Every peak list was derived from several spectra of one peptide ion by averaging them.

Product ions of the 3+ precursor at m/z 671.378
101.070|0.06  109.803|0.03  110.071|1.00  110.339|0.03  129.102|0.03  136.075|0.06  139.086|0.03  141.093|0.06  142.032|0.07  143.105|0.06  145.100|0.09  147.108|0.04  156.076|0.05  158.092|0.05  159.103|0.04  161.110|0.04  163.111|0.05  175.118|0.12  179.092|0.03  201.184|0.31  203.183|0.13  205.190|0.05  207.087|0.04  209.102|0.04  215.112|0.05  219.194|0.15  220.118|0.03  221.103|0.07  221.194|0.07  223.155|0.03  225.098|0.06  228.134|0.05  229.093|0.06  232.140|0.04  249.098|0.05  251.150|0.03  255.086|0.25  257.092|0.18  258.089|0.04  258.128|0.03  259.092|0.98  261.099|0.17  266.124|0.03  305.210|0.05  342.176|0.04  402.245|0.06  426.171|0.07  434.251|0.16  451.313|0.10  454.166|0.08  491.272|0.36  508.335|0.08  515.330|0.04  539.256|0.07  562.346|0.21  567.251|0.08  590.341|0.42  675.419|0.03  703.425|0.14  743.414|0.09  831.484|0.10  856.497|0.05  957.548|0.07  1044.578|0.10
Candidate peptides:
* [+304.2054]-EGVIQHSTINNLGIGR [99%]
Modifications: an iTRAQ 8-plex tag on the N-terminus
Chemical formula: C79[13C]7H146N27[15N]O27
Matched intensity: 47%
Peak assignments:
Q immonium: 101.070
H immonium: 110.071
y1-NH3: 158.092
y1: 175.118
HS-H2O internal: 207.087
y2-NH3: 215.112
HS internal: 225.098
IN internal: 228.134
NN internal: 229.093
y2: 232.140
QH internal: 266.124
cleaved tag: 305.210
INN internal: 342.176
y4: 402.245
b1: 434.251
b2: 491.272
y5: 515.330
a3: 562.346
b3: 590.341
b4: 703.425
y7: 743.414
b5: 831.484
y8: 856.497
y9: 957.548
y10: 1044.578

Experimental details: Source organism: Arabidopsis thaliana. Fragmentation: HCD.